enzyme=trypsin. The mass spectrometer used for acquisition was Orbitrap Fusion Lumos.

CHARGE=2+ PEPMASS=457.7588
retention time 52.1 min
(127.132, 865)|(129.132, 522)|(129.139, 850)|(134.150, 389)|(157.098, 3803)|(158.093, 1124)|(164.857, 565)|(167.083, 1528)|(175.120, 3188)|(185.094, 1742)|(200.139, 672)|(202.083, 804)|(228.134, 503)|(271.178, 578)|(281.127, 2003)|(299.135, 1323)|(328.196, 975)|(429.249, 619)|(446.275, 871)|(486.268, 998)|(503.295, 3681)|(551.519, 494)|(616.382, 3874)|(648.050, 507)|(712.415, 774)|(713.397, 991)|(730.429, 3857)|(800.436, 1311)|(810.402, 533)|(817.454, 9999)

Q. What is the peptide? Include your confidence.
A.
* PSNLGTGLR (very high, 99%)

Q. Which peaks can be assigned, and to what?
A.
mz,ion
157.098,a2
158.093,y1-NH3
167.083,b2-H2O
175.120,y1
185.094,b2
200.139,int NL-CO
202.083,int SN
228.134,int NL
271.178,y2-NH3
281.127,b3-H2O
299.135,b3
328.196,y3-NH3
429.249,y4-NH3
446.275,y4
486.268,y5-NH3
503.295,y5
616.382,y6
712.415,y7-H2O
713.397,y7-NH3
730.429,y7
800.436,y8-NH3
817.454,y8

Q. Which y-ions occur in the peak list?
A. y1, y4, y5, y6, y7 and y8.

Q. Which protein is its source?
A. Creatine kinase S-type, mitochondrial (Ckmt2, Q6P8J7), residues 318 to 326 (shared; other genes: 3).

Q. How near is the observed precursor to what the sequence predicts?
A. Calculated m/z: 457.7563; error: +5.4 ppm.